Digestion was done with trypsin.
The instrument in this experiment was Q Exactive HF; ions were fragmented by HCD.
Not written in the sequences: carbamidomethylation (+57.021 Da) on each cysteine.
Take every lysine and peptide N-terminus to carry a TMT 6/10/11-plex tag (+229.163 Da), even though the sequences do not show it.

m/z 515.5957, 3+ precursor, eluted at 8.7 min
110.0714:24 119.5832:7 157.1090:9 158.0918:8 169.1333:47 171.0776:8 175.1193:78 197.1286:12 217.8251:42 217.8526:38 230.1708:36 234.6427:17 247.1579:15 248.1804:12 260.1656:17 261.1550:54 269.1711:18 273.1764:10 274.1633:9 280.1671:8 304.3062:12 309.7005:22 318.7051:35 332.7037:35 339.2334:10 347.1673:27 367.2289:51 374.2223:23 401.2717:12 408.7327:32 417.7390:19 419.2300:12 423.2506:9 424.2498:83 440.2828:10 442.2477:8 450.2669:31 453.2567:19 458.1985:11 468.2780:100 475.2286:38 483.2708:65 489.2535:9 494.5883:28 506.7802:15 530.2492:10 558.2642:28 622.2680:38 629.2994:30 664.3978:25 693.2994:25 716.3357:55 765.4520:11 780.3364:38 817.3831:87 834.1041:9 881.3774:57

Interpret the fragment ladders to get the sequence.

At charge 3+, a precursor m/z of 515.5957 gives a neutral mass of 1543.765 Da.

Beginning at water plus a proton (19.018), read the y ions from the C-terminus:
y1 175.1193: +156.1015 = R
y3 347.1673: +172.0480 = a gap that may be D + G (this step gives no order)
y4 475.2286: +128.0613 = Q
y5 622.2680: +147.0394 = M(+15.99)
y6 693.2994: +71.0314 = A
y7 780.3364: +87.0370 = S
y8 881.3774: +101.0410 = T
From the last y ion to the whole peptide (MH+): 663.40 = a stretch of undetermined residues

The b-ion series, read from the N-terminus, with a start of 1.007 (one proton):
b1 367.2289: +366.2216 = H with the terminal +229.16
b2 468.2780: +101.0491 = T
b4 664.3978: +196.1198 = a gap that may be P + V (this step gives no order)
b5 765.4520: +101.0542 = T

That gives HT(196.1198 Da)TSAM(ox)Q(172.0480 Da)R; these steps do not settle the rest.

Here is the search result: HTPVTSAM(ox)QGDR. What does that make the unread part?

PV accounts for the 196.1198 gap (calc. 196.121).
GD accounts for the 172.0480 gap (calc. 172.048).
Total: 1543.762 Da calculated, 1543.765 Da from the precursor.

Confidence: very strong, 99%
Explained peaks: 468.2780 b2+ | 817.3831 y8-CH4SO+ | 175.1193 y1+ | 881.3774 y8+ | 716.3357 y7-CH4SO+ | 367.2289 b1+ | 169.1333 internal-PV-CO | 475.2286 y4+ | 622.2680 y5+ | 780.3364 y7+ | 230.1708 cleaved tag | 332.7037 b4++ | 450.2669 b2-H2O+ | 629.2994 y6-CH4SO+ | 558.2642 y5-CH4SO+ | 347.1673 y3+ | 664.3978 b4+ | 693.2994 y6+ | 110.0714 Imm-H | 374.2223 b5-H2O++ | 453.2567 b7-H2O++ | 417.7390 b6-H2O++ | 234.6427 b2++ | 197.1286 internal-PV | 765.4520 b5+ | 458.1985 y4-NH3+ | 339.2334 a1+ | 440.2828 a2+ | 530.2492 y10-H2O++ | 274.1633 b3-H2O++ | 157.1090 y1-H2O+ | 158.0918 y1-NH3+